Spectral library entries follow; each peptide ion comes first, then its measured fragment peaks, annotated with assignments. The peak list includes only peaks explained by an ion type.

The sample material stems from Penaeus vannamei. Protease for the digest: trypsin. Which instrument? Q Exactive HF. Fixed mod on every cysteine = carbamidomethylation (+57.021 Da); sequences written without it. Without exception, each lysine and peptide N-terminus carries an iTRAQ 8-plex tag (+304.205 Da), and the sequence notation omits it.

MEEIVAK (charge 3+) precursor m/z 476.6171
102.0554;14.4 (imm E)
259.0927;6.0 (int(EE))
305.2094;25.5 (whole tag)
436.2516;21.8 (b1)
451.3163;72.3 (y1)
522.3540;63.8 (y2)
565.2955;26.0 (b2)
621.4220;19.6 (y3)
666.3436;9.6 (a3)
694.3371;100.0 (b3)
779.4242;6.5 (a4)
807.4218;34.7 (b4)
Chance of being right: 99%

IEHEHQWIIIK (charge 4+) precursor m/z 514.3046
110.0713;45.8 (imm H)
159.0913;43.5 (imm W)
418.2939;18.2 (b1)
451.3148;84.9 (y1)
475.7515;31.3 (b5++)
539.7811;100.0 (b6++)
564.4004;41.9 (y2)
632.8209;34.5 (b7++)
689.3646;14.7 (b8++)
Chance of being right: 99%

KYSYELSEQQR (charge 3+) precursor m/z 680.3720
136.0754;38.6 (imm Y)
175.1187;59.2 (y1)
369.2571;100.0 (b1++)
640.3518;60.8 (b5++)
647.3112;34.9 (y5)
760.3942;30.9 (y6)
1139.5511;36.4 (y9)
1302.6025;36.7 (y10)
Chance of being right: 99%

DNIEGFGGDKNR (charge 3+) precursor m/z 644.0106
175.1188;19.0 (y1)
305.2074;9.6 (whole tag)
361.2321;9.8 (y3++)
420.2331;100.0 (b1)
534.2753;12.1 (b2)
577.8087;7.1 (y8++)
647.3608;5.1 (b3)
1154.6163;4.9 (y8)
Chance of being right: 99%

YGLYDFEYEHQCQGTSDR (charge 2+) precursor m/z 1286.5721
136.0755;9.8 (imm Y)
175.1188;68.5 (y1)
377.1784;8.1 (y3)
440.2784;35.8 (a1)
468.2733;100.0 (b1)
525.2947;64.0 (b2)
535.2458;19.6 (y5)
610.3845;28.0 (a3)
638.3788;51.1 (b3)
663.3039;11.1 (y6)
773.4465;9.3 (a4)
801.4427;19.9 (b4)
823.3352;24.2 (y7)
916.4710;64.8 (b5)
951.3946;22.6 (y8)
1063.5367;9.7 (b6)
1088.4506;46.5 (y9)
1192.5818;17.6 (b7)
1217.4989;16.7 (y10)
1277.5703;13.8 (parent-H2O++)
1380.5597;26.0 (y11)
1484.6847;13.0 (b9)
1509.6039;11.0 (y12)
1656.6705;37.3 (y13)
1771.6996;13.4 (y14)
1934.7782;13.6 (y15)
2104.8645;18.8 (y17)
Chance of being right: 99%